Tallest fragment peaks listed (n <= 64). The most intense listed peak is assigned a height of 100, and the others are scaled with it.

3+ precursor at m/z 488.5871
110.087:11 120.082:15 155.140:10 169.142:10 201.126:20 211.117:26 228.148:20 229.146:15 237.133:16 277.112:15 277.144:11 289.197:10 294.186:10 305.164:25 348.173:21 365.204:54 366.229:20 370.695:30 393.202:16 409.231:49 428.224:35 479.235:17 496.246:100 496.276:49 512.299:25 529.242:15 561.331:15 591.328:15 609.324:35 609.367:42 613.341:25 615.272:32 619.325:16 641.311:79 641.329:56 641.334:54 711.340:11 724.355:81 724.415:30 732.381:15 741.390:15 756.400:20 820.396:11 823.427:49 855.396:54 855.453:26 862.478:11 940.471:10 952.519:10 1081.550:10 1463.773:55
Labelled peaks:
* 409.231 = y3
* 496.246 = y4
* 609.324 = y5
* 305.164 = y5²⁺
* 724.355 = y6
* 823.427 = y7
* 228.148 = b2
* 365.204 = b3
* 641.311 = b5
* 370.695 = b6²⁺
* 855.396 = b7
* 428.224 = b7²⁺
* 479.235 = y4-NH3
* 591.328 = y5-H2O
* 1081.550 = y9-H2O
* 211.117 = b2-NH3
* 348.173 = b3-NH3
* 201.126 = int(LS)
* 277.112 = int(FE)
* 120.082 = immonium F
Plausible peptides:
#1 ARHFEVDLSSFR, 99%
Mods: none
Molecular formula: C65H98N20O19
Precursor error: +5.3 ppm
Bond coverage: 7 of 11
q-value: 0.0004
Measured neutral mass: 1462.739 Da
Stretches of unproven order: A1-R2, F4-E5, S10-R12

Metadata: Species in the dataset: Arabidopsis thaliana and Zea mays. Enzyme: trypsin. Measurements were performed with TripleTOF 5600 as the instrument.